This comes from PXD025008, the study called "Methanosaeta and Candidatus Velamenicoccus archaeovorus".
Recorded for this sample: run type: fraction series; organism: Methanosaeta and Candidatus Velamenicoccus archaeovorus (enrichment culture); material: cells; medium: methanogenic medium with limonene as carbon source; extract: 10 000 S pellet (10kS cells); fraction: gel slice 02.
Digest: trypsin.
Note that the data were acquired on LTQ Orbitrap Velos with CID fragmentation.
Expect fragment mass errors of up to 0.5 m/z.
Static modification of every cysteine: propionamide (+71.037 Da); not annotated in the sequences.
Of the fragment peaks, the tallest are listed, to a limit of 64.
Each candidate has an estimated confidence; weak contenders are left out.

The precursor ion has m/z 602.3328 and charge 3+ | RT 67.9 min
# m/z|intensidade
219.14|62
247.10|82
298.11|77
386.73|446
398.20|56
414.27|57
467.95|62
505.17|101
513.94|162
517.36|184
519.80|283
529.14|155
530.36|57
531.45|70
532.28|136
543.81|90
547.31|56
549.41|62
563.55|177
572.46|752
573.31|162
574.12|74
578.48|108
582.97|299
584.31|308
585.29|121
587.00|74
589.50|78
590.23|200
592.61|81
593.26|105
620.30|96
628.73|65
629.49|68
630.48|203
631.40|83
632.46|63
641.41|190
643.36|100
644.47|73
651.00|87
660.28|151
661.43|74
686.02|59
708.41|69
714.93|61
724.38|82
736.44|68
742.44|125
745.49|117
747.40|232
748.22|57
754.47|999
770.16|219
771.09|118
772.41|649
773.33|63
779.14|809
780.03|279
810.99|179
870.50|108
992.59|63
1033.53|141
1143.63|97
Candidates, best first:
1. ALIPFVTAGYPGLGATEK (confidence 99%)
Modified residues: none; Elemental formula: C85H133N19O24; Monoisotopic mass: 1803.9771 Da; Explained intensity: 39%; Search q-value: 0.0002; Observed mass: 1803.977 Da; Stretches of unproven order: A1-L2, P4-V6, P11-L13, G14-A15, T16-K18
Explained peaks: 298.11 [b3] | 386.73 [y8 2+] | 505.17 [y5] | 517.36 [b10 2+] | 532.28 [y11 2+] | 582.97 [y12 2+] | 641.41 [b6] | 651.00 [b13 2+] | 714.93 [b15 2+] | 724.38 [b7-H2O] | 742.44 [b7] | 745.49 [y15-H2O 2+] | 754.47 [y15 2+] | 772.41 [y8] | 773.33 [y8 iso1] | 810.99 [y16 2+] | 870.50 [b9] | 992.59 [y10] | 1033.53 [b10]